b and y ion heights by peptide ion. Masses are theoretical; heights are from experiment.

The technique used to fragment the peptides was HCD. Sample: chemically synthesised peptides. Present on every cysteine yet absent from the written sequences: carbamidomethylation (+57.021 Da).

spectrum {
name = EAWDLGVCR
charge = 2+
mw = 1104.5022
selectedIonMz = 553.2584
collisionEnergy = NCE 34
       mz abundance Annotation
-----------------------------
  175.119       120        y1
  201.087        80        b2
  335.150       150        y2
  434.218       100        y3
  491.239       999        y4
  502.193        30        b4
  604.324       749        y5
  719.350       779        y6
  905.430       310        y7
  976.467        40        y8
}

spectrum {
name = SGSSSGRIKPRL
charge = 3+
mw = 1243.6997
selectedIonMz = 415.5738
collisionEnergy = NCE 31
       mz abundance Annotation
-----------------------------
  145.061       290        b2
  232.093        50        b3
  385.256       110        y3
  420.282        80      y7^2
  463.798       330      y8^2
  507.314       539      y9^2
  513.351        50        y4
  550.830       999     y10^2
  579.341       949     y11^2
  626.435        50        y5
}

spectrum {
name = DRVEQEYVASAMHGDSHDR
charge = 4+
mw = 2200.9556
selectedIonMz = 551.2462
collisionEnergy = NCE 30
       mz abundance Annotation
-----------------------------
  175.119       120        y1
  272.135        20        b2
  314.656        30      b5^2
  371.204        40        b3
  379.177        80      b6^2
  395.168        30     y11^3
  412.176       220      y7^2
  460.709        30      b7^2
  477.696        70      y8^2
  500.246       180        b4
  510.243        20      b8^2
  513.215       130      y9^2
  514.237       110        y4
  556.731       400     y10^2
  592.249       999     y11^2
  628.305       240        b5
  641.783       549     y12^2
  686.285       240        y6
  723.315       160     y13^2
  757.348       719        b6
  787.836        40     y14^2
  823.344       170        y7
  920.411       340        b7
  954.385        40        y8
 1019.479        40        b8
 1025.422        20        y9
}

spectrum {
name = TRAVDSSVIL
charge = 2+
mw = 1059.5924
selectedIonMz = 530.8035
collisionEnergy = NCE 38
       mz abundance Annotation
-----------------------------
  132.102       170        y1
  245.186       320        y2
  272.148        30      b5^2
  428.262        50        b4
  543.289       440        b5
  630.321        90        b6
  717.353       999        b7
  816.421       969        b8
  929.505       100        b9
}

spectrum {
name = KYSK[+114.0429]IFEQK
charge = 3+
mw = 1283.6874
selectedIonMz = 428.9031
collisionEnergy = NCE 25
       mz abundance Annotation
-----------------------------
  147.113        70        y1
  275.171       170        y2
  276.145       120      y4^2
  292.166        40        b2
  311.171       100      b4^2
  332.687        20      y5^2
  367.713        50      b5^2
  379.198        60        b3
  404.214       380        y3
  453.756        40      y6^2
  497.272        50      y7^2
  505.769        20      b7^2
  551.282       999        y4
  578.803        50      y8^2
  621.336       210        b4
  664.366       240        y5
  734.420       100        b5
  881.488        20        b6
}

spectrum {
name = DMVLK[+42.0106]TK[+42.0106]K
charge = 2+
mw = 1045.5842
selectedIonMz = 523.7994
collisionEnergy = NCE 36
       mz abundance Annotation
-----------------------------
  147.113        80        y1
  247.075       999        b2
  317.218       440        y2
  346.143       180        b3
  351.231        90      y5^2
  400.766        20      y6^2
  418.266       639        y3
  588.372       759        y4
  701.456       879        y5
  800.524       430        y6
}

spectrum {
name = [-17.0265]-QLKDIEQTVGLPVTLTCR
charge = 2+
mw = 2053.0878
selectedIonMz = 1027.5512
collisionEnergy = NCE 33
       mz abundance Annotation
-----------------------------
  175.119       110        y1
  225.123        10        b2
  335.150        80        y2
  353.218       100        b3
  436.197       180        y3
  468.245       899        b4
  549.281       100        y4
  581.329       310        b5
  650.329       190        y5
  710.372       120        b6
  749.397        40        y6
  838.430        70        b7
  846.450       999        y7
  915.493        20     y16^2
  939.478        30        b8
  940.495        20     b17^2
  959.534       120        y8
 1016.556       689        y9
 1038.547        20        b9
 1095.568        20       b10
 1115.624       280       y10
 1208.652        30       b11
 1216.672       300       y11
 1344.730       210       y12
 1473.773       210       y13
 1586.857        50       y14
 1701.884        40       y15
}

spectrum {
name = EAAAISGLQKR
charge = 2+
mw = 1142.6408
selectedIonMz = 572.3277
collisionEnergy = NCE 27
       mz abundance Annotation
-----------------------------
  175.119        50        y1
  201.087       110        b2
  272.124       190        b3
  303.214        30        y2
  343.161       290        b4
  344.709        40      y6^2
  401.251        90      y7^2
  431.272        50        y3
  436.769       150      y8^2
  456.245        80        b5
  472.288       330      y9^2
  507.806       110     y10^2
  543.277        20        b6
  544.357        40        y4
  600.299        10        b7
  601.378       260        y5
  688.410       999        y6
  801.494       430        y7
  872.531       240        y8
  943.568       140        y9
}

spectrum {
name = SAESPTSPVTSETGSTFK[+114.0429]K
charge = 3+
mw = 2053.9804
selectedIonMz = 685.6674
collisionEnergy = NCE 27
       mz abundance Annotation
-----------------------------
  147.113        60        y1
  159.076       450        b2
  288.119       290        b3
  375.151       180        b4
  389.251       100        y2
  441.738        50      y7^2
  536.319        80        y3
  549.775        30      y9^2
  600.299        90     y10^2
  637.367        80        y4
  660.284        40        b7
  698.359       350     y12^2
  724.399       130        y5
  741.875       180     y13^2
  781.420       340        y6
  792.399       100     y14^2
  840.926       999     y15^2
  856.405        50        b9
  882.468       310        y7
  884.442       490     y16^2
  948.963       130     y17^2
  957.452        40       b10
 1011.511       100        y8
 1044.484        30       b11
 1098.543       180        y9
 1199.590       250       y10
 1395.711       240       y12
 1482.743        50       y13
}

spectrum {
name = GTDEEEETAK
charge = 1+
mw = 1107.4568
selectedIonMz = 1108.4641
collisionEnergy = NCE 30
       mz abundance Annotation
-----------------------------
  147.113       230        y1
  218.150       200        y2
  319.198       999        y3
  403.146       240        b4
  448.240       649        y4
  532.189       350        b5
  577.283       609        y5
  661.231       240        b6
  706.325       300        y6
  790.274       280        b7
  835.368       400        y7
  891.321       280        b8
  962.359       210        b9
}

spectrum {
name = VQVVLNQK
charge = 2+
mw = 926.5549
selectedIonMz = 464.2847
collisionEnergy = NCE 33
       mz abundance Annotation
-----------------------------
  147.113       120        y1
  228.134       999        b2
  275.171       190        y2
  301.187        30      y5^2
  327.203       220        b3
  389.214       529        y3
  426.271        60        b4
  502.298       579        y4
  601.367       549        y5
  700.435       819        y6
  828.494        70        y7
}

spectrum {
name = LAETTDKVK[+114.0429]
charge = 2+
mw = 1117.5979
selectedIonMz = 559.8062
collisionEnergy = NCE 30
       mz abundance Annotation
-----------------------------
  185.128       999        b2
  261.156       250        y1
  314.171       220        b3
  360.224       100        y2
  403.224        40      y6^2
  415.219       100        b4
  467.746        80      y7^2
  488.319       100        y3
  503.264       100      y8^2
  603.346       250        y4
  704.394       529        y5
  805.441       689        y6
  858.457        90        b8
  934.484       599        y7
 1005.521       290        y8
}